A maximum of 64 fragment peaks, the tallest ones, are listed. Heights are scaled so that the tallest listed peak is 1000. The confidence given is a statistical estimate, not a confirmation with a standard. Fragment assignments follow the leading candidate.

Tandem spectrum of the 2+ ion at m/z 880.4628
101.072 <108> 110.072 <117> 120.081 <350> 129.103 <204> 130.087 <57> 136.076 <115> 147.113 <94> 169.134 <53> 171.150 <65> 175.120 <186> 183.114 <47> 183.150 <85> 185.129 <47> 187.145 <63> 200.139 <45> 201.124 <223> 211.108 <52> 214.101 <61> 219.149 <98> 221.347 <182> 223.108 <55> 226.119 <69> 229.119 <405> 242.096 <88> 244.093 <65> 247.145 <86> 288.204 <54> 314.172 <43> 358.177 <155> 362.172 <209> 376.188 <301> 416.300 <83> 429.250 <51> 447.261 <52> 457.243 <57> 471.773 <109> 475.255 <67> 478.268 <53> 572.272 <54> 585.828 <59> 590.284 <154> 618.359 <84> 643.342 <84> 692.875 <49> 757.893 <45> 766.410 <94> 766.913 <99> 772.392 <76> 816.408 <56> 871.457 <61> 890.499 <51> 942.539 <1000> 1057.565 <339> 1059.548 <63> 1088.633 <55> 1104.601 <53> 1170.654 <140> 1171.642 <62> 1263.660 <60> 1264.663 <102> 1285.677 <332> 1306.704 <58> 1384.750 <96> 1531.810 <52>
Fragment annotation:
942.539: y(8)
229.119: b(2)
120.081: imm(F)
1057.565: y(9)
1285.677: y(11)
376.188: b(3)
201.124: a(2)
362.172: internal FVD
175.120: y(1)
358.177: b(3)-H2O
590.284: b(5)
1170.654: y(10)
471.773: y(8)++
101.072: imm(Q)
766.913: y(13)++ 13C
219.149: internal VF-CO
1384.750: y(12)
766.410: y(13)++
247.145: internal VF
643.342: y(11)++
618.359: y(5)
416.300: y(3)
226.119: internal PQ
475.255: b(4)
871.457: p-H2O++
585.828: y(10)++
457.243: b(4)-H2O
288.204: y(2)
572.272: b(5)-H2O
1531.810: y(13)
447.261: a(4)
211.108: b(2)-H2O
692.875: y(12)++
757.893: y(13)-NH3++
Candidate: EVFVDIDPQVSDKLR [99%]
Elemental formula: C78H126N20O26
Precursor error: -2.4 ppm
Cleavages seen: 10 of 14
Protein: Protein arginine methyltransferase NDUFAF7, mitochondrial (NDUFAF7, Q7L592)
Protein positions: 235-249
Taxon: Homo sapiens
Neutral mass: 1758.911 Da
Residues the ladder does not order: E1-V2, P8-V10, S11-D12

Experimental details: Sample: Homo sapiens. Experimental condition: material: kidney tissue; method: LC-MS/MS, Q Exactive HF. Proteins were cut into peptides with trypsin. The technique used to fragment the peptides was HCD.